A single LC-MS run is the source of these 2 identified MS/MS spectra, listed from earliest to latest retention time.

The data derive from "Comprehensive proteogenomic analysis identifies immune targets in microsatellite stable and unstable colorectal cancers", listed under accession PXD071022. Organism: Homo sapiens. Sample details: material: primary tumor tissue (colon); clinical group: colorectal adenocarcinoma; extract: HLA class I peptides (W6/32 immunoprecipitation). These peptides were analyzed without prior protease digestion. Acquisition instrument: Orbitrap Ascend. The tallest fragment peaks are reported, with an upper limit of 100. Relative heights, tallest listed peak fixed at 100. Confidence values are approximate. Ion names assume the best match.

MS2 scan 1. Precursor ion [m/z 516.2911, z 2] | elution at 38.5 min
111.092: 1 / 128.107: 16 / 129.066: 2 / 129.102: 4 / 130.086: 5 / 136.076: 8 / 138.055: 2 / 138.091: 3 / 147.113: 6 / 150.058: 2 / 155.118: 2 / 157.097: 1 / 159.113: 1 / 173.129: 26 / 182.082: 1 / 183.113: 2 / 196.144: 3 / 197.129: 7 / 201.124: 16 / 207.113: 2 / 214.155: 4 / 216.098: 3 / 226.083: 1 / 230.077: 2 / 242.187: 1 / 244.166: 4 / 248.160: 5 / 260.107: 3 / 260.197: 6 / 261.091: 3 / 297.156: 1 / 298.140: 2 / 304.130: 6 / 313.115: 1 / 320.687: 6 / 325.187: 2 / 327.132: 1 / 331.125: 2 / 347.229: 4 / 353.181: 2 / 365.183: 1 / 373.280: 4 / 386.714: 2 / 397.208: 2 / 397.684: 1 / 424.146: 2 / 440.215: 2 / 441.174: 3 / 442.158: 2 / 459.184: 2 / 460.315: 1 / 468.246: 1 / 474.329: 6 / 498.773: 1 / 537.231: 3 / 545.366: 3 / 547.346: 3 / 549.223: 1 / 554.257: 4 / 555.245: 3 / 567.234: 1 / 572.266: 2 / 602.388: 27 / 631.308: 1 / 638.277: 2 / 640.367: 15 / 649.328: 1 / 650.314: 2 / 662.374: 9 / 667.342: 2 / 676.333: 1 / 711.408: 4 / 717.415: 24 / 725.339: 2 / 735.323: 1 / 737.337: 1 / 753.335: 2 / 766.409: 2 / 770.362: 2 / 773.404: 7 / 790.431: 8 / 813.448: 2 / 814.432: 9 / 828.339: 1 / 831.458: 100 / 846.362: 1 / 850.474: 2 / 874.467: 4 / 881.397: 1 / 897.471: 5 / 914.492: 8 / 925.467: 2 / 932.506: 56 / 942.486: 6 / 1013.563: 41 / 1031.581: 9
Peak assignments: 147.113 -> y1+ +K | 260.197 -> y2+ +L | 373.280 -> y3+ +I | 474.329 -> y4+ +T | 545.366 -> y5+ +A | 602.388 -> y6+ +G | 717.415 -> y7+ +D | 831.458 -> y8+ +N | 932.506 -> y9+ +T | 201.124 -> b2+ +VT | 129.102 -> y1-H2O+ | 130.086 -> y1-NH3+ | 242.187 -> y2-H2O+ | 813.448 -> y8-H2O+ | 814.432 -> y8-NH3+ | 914.492 -> y9-H2O+ | 183.113 -> b2-H2O+ | 297.156 -> b3-H2O+ | 298.140 -> b3-NH3+ | 173.129 -> a2+ | 129.066 -> GA internal | 216.098 -> TN internal | 230.077 -> ND internal | 313.115 -> TND-H2O internal | 331.125 -> TND internal
Leading candidate: VTNDGATILK
Probability: 0.98
Probably co-isolated: SPMNHSVQM [z=2] - 150.058 -> y1+ | 567.234 -> b5+ | 753.335 -> b7+ | 846.362 -> y7+ | 881.397 -> b8+

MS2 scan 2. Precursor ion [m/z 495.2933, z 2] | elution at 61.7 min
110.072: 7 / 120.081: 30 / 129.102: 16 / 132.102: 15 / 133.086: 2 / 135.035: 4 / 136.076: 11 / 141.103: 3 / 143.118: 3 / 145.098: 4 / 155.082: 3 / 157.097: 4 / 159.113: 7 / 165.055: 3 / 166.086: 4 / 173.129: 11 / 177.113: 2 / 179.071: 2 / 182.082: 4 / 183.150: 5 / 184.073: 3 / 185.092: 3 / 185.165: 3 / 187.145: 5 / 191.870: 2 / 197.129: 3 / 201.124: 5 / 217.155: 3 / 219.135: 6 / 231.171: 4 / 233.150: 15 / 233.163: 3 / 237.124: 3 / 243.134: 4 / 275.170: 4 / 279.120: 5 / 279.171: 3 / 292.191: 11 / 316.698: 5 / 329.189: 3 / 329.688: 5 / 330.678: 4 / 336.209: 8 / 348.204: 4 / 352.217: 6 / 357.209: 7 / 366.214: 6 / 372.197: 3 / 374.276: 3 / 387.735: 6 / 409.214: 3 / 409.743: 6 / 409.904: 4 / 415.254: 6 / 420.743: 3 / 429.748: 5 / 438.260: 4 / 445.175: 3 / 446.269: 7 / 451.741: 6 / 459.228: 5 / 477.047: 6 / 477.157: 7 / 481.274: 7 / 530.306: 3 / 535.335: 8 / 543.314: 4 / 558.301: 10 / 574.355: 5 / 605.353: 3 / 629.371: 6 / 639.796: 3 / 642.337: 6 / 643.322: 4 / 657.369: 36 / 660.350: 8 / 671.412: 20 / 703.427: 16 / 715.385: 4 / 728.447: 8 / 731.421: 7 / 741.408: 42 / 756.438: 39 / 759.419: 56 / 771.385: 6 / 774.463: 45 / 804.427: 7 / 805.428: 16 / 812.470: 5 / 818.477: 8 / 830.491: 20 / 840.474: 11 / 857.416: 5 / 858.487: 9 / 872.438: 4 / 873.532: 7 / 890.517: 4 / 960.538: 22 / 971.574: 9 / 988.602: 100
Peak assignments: 132.102 -> y1+ +L | 231.171 -> y2+ +V | 446.269 -> y4+ +NT | 543.314 -> y5+ +P | 890.517 -> y8+ +PLH | 197.129 -> b2+ +VP | 329.688 -> b6++ | 759.419 -> b7+ +T | 858.487 -> b8+ +V | 429.748 -> b8++ | 741.408 -> b7-H2O+ | 840.474 -> b8-H2O+ | 420.743 -> b8-H2O++ | 731.421 -> a7+ | 830.491 -> a8+ | 110.072 -> immonium H
Leading candidate: VPLHPNTVL
Probability: 0.95